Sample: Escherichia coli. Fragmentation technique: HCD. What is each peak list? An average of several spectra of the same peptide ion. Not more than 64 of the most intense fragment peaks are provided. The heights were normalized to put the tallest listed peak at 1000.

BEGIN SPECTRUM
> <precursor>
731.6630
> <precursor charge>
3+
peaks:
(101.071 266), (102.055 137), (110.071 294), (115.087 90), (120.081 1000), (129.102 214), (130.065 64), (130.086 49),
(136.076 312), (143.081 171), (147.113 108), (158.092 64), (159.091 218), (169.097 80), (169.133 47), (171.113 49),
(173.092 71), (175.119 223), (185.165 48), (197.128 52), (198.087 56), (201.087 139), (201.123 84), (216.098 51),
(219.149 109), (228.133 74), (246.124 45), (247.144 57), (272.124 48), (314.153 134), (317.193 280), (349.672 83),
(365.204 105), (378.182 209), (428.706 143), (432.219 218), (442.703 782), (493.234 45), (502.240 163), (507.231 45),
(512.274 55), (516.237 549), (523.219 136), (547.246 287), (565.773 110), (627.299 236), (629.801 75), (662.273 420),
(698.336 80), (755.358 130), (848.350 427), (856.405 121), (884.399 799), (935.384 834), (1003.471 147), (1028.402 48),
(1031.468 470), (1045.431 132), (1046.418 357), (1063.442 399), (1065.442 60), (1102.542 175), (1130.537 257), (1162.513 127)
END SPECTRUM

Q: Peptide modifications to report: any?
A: No, none.

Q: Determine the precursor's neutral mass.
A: The calculation (m/z − 1.00728) × 3 returns 2191.967 Da.

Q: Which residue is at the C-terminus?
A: Arginine, R.

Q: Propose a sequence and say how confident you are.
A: RAHFDAGEFVQSWDDDAAR, 99%

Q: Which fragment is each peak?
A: [(175.119, "y1"), (317.193, "y3"), (432.219, "y4"), (547.246, "y5"), (662.273, "y6"), (848.350, "y7"), (935.384, "y8"), (1063.442, "y9"), (1162.513, "y10"), (365.204, "b3"), (512.274, "b4"), (627.299, "b5"), (314.153, "b5²⁺"), (698.336, "b6"), (349.672, "b6²⁺"), (755.358, "b7"), (378.182, "b7²⁺"), (884.399, "b8"), (442.703, "b8²⁺"), (1031.468, "b9"), (516.237, "b9²⁺"), (1130.537, "b10"), (565.773, "b10²⁺"), (629.801, "b11²⁺"), (158.092, "y1-NH3"), (1045.431, "y9-H2O"), (1046.418, "y9-NH3"), (523.219, "y9-H2O²⁺"), (507.231, "b9-H2O²⁺"), (856.405, "a8"), (1003.471, "a9"), (1102.542, "a10"), (115.087, "AA-CO internal"), (143.081, "AA internal"), (198.087, "QS-H2O internal"), (216.098, "QS internal"), (219.149, "FV-CO internal"), (228.133, "VQ internal"), (247.144, "FV internal"), (101.071, "imm. Q"), (102.055, "imm. E"), (110.071, "imm. H"), (120.081, "imm. F"), (159.091, "imm. W")]

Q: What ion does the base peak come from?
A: m/z 120.081 is identified as imm. F, representing the immonium ion of phenylalanine.

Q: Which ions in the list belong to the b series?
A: b3, b4, b5, b6, b7, b8, b9, b10 and b11.

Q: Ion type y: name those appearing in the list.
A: y1, y3, y4, y5, y6, y7, y8, y9 and y10.